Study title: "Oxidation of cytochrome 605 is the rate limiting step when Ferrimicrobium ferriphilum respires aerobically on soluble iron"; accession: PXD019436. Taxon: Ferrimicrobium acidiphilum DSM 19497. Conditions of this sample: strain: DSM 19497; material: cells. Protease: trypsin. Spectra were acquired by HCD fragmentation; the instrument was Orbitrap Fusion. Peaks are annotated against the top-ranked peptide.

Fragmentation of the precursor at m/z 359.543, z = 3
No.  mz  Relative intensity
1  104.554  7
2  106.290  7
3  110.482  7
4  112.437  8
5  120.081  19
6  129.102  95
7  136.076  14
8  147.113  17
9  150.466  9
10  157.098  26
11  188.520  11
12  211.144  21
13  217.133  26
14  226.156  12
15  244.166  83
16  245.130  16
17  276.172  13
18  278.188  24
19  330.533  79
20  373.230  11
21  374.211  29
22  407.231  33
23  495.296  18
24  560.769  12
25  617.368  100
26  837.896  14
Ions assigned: {"y1 +K": 147.113, "y2 +P": 244.166, "y3 +Y": 407.231, "y5 +PL": 617.368, "y8^2 +PFK": 495.296, "y8^3": 330.533, "y1-H2O": 129.102, "y2-H2O": 226.156, "a2": 157.098, "internal-PL": 211.144, "internal-PF-CO": 217.133, "internal-PF": 245.130, "internal-FK": 276.172, "internal-PLY": 374.211, "Imm-F": 120.081, "Imm-Y": 136.076}
Best hit: SPFKPLYPK
Conf.: confident
Modifications: none | Formula: C54H81N11O12 | Monoisotopic mass: 1075.6066 Da | Precursor neutral mass: 1075.607 Da